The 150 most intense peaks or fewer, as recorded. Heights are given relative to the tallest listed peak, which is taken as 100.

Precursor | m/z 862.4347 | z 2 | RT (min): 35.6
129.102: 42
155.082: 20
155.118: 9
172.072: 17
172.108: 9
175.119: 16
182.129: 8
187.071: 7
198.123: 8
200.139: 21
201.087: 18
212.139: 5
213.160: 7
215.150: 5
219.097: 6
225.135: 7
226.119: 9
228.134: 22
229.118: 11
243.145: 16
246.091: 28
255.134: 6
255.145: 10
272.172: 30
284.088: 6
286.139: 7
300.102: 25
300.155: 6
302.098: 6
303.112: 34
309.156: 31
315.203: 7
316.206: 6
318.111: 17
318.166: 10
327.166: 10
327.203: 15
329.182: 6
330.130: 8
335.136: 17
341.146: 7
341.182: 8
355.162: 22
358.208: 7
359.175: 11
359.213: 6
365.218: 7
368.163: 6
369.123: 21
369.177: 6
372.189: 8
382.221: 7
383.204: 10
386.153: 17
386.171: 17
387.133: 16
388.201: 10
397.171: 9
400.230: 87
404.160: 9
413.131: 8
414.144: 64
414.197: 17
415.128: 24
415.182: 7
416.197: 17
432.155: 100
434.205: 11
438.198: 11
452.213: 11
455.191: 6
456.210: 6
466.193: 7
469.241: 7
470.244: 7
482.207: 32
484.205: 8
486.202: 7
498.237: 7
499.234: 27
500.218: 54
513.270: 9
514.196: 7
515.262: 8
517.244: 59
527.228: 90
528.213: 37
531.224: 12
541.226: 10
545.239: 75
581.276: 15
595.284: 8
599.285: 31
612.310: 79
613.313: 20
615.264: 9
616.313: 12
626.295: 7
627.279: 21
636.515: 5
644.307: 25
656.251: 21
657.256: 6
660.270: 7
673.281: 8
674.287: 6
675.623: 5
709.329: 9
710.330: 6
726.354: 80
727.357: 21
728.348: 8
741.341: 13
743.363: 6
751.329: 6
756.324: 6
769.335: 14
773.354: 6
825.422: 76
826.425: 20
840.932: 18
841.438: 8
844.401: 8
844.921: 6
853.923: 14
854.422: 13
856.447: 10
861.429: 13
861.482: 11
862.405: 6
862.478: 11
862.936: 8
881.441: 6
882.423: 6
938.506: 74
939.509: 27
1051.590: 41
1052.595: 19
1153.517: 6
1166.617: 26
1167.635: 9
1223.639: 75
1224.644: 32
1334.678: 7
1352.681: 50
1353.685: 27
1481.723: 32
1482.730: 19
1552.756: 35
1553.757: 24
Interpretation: [Carbamyl]-KAEEGDLLVNPDQPR [0.99]
Modifications: carbamylation on the N-terminus; Theoretical neutral mass: 1722.8537 Da; Explained intensity: 44%; Bond coverage: 14 of 14; Species: Homo sapiens; Precursor neutral mass: 1722.855 Da
Fragment ions: 172.11: b1, 175.12: y1, 215.15: a2, 225.14: b2-H2O, 226.12: b2-NH3, 243.15: b2, 255.15: y2-NH3, 272.17: y2, 284.09: internal EGD-H2O, 286.14: internal GDL, 302.10: internal EGD, 327.20: internal LVN, 330.13: internal AEE, 341.15: internal PDQ, 355.16: b3-NH3, 372.19: b3, 382.22: y3-H2O, 383.20: y3-NH3, 400.23: y3, 415.18: internal EGDL, 438.20: internal PDQP, 455.19: internal NPDQ, 484.21: b4-NH3, 515.26: y4, 541.23: b5-NH3, 595.28: y5-NH3, 612.31: y5, 613.31: y5+i, 656.25: b6-NH3, 657.26: b6-NH3+i, 673.28: b6, 674.29: b6+i, 709.33: y6-NH3, 710.33: y6-NH3+i, 726.35: y6, 727.36: y6+i, 769.34: b7-NH3, 825.42: y7, 826.43: y7+i, 853.92: parent-NH3^2, 854.42: parent-NH3^2+i, 881.44: b8-H2O, 882.42: b8-NH3, 938.51: y8, 939.51: y8+i, 1051.59: y9, 1052.60: y9+i, 1166.62: y10, 1223.64: y11, 1224.64: y11+i, 1334.68: y12-H2O, 1352.68: y12, 1353.69: y12+i, 1481.72: y13, 1482.73: y13+i, 1552.76: y14, 1553.76: y14+i

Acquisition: Sample: Homo sapiens. The sample: clinical group: histologically normal; time: adult; material: monocytes; extract: basic reversed-phase peptide fractionation; method: basic reversed-phase fractionation, LTQ Orbitrap Elite; fraction: 14. Digestion was done with trypsin. The method of fragmentation was HCD.